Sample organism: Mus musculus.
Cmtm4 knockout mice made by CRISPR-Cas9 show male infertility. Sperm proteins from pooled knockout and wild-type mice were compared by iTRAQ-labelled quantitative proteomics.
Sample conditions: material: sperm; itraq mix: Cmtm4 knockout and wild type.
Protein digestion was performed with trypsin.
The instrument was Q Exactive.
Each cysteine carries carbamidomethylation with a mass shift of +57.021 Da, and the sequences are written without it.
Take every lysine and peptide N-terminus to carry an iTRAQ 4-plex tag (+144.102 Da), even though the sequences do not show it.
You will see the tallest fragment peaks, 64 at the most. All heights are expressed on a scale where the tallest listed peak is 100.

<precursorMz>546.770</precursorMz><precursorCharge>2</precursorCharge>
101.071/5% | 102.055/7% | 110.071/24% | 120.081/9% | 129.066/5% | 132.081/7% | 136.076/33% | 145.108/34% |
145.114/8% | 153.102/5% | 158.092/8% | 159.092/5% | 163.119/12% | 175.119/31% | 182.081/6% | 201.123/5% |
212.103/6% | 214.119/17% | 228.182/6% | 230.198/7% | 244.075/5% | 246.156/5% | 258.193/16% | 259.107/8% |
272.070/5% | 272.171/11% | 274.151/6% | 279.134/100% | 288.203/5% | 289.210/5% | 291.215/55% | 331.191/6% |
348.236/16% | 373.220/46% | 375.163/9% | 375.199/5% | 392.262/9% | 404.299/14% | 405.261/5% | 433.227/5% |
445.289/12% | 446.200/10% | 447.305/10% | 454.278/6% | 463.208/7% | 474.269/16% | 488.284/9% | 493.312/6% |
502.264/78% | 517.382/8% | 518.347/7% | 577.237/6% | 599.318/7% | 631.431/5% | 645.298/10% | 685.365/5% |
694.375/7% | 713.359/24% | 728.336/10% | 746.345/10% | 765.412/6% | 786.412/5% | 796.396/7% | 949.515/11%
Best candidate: IDEPNTPY [99%]
Chemical formula: C46[13C]3H73N10[15N]O17
Calculated monoisotopic mass: 1091.5257 Da
Observed mass: 1091.525 Da
Cleavage: one end was not made by the enzyme
Order not fixed by the main ion series: none
Peak assignments: {"182.081": "y1", "279.134": "y2", "258.193": "b1", "373.220": "b2", "502.264": "b3", "599.318": "b4", "713.359": "b5", "796.396": "b6-H2O", "230.198": "a1", "474.269": "a3", "685.365": "a5", "102.055": "imm(E)", "136.076": "imm(Y)", "145.108": "cleaved tag"}